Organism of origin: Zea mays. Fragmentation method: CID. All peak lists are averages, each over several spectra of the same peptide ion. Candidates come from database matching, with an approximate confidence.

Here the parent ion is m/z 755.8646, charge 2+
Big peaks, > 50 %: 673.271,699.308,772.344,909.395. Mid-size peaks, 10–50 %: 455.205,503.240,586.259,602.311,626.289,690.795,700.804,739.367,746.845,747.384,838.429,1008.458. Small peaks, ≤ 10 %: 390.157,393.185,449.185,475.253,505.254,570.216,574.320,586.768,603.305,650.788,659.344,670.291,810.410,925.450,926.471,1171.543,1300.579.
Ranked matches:
  IPEYVHVSHNC(cam)R (99%)
Mods: carbamidomethylation on C11
Elemental formula: C65H99N21O19S
Calculated monoisotopic mass: 1509.7147 Da
Intensity explained: 85%
Backbone bonds with an ion: 9 of 11
Order not fixed by the main ion series: N10-R12
Assignments:
ion	m/z
y3	449.185
y4	586.259
y5	673.271
y6	772.344
y7	909.395
y7++	455.205
y8	1008.458
y9	1171.543
y10	1300.579
y10++	650.788
y11++	699.308
b4	503.240
b5	602.311
b6	739.367
b7	838.429
b8	925.450
y11-NH3++	690.795
a4	475.253
a5	574.320
precursor-H2O++	746.845
int(PEY)	390.157
int(PEYVH)	626.289
b5 isotope	603.305